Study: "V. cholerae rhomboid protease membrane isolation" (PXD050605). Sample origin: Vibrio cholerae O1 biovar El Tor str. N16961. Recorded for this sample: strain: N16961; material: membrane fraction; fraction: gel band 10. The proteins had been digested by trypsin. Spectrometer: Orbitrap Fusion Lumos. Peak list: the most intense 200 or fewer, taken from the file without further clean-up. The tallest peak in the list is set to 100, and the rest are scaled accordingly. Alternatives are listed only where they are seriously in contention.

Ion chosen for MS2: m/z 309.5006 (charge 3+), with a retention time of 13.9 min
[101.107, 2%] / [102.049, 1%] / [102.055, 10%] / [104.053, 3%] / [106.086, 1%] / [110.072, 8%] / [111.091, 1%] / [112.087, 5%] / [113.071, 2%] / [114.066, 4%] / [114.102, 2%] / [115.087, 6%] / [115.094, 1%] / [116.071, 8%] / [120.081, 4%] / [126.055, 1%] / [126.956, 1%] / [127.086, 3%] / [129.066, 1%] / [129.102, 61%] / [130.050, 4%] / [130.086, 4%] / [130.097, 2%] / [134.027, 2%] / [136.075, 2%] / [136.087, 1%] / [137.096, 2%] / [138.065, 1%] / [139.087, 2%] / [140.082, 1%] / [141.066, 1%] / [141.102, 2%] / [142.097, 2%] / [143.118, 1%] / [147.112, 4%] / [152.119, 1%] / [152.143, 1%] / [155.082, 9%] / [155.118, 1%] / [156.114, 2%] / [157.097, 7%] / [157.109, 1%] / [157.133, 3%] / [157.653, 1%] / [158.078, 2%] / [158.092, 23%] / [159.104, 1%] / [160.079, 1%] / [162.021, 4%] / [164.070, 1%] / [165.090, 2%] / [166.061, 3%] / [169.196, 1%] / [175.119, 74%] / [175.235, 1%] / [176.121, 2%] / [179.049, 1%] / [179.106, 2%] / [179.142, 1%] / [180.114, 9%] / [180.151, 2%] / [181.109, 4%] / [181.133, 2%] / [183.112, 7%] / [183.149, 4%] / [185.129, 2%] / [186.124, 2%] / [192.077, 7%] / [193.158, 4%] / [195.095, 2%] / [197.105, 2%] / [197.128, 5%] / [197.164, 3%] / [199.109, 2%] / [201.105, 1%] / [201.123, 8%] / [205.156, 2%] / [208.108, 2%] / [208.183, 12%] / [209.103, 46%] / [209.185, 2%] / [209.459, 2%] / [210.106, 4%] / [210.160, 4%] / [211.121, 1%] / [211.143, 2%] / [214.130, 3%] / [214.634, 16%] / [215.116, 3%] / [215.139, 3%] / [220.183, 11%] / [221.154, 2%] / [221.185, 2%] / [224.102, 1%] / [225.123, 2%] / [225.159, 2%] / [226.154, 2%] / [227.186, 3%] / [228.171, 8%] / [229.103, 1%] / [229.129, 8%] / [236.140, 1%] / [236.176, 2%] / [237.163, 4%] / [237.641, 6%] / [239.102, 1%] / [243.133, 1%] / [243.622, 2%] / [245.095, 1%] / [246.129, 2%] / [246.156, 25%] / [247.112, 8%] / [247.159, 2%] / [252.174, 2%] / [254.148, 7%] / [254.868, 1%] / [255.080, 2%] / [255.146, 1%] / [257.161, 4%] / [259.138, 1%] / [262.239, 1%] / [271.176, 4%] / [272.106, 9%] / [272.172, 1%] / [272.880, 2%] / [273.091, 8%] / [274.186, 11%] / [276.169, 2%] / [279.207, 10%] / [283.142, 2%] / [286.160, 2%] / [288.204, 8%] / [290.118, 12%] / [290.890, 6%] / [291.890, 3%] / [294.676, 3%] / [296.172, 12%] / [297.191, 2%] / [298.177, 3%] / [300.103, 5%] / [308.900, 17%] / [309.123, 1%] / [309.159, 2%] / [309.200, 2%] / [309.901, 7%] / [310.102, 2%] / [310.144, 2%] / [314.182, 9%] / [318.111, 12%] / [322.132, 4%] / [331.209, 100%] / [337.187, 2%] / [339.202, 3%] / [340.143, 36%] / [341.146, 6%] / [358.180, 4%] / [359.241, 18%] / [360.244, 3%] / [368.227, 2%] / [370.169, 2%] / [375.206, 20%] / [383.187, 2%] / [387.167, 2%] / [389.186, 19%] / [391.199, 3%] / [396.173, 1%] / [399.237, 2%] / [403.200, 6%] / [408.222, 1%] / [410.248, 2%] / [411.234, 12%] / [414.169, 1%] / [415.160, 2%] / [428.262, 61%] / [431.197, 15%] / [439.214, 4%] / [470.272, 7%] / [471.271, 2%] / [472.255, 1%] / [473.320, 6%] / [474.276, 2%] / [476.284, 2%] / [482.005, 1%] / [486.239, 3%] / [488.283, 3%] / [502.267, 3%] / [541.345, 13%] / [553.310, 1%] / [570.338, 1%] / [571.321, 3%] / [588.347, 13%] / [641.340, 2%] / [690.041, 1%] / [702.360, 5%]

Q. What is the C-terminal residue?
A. R (arginine).

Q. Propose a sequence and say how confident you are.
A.
1. AHMVELAR (confidence 99%)

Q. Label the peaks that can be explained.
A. 102.055 imm(E), 104.053 imm(M), 110.072 imm(H), 112.087 imm(R-NH3), 157.109 y1-H2O, 158.092 y1-NH3, 175.119 y1, 176.121 y1 iso1, 181.109 a2, 209.103 b2, 210.106 b2 iso1, 229.129 y2-NH3, 246.156 y2, 247.159 y2 iso1, 322.132 b3-H2O, 340.143 b3, 341.146 b3 iso1, 359.241 y3, 360.244 y3 iso1, 439.214 b4, 470.272 y4-H2O, 471.271 y4-H2O iso1, 488.283 y4

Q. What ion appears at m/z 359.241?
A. The peak at m/z 359.241 is y3: the last 3 residues (LAR), charge 1+.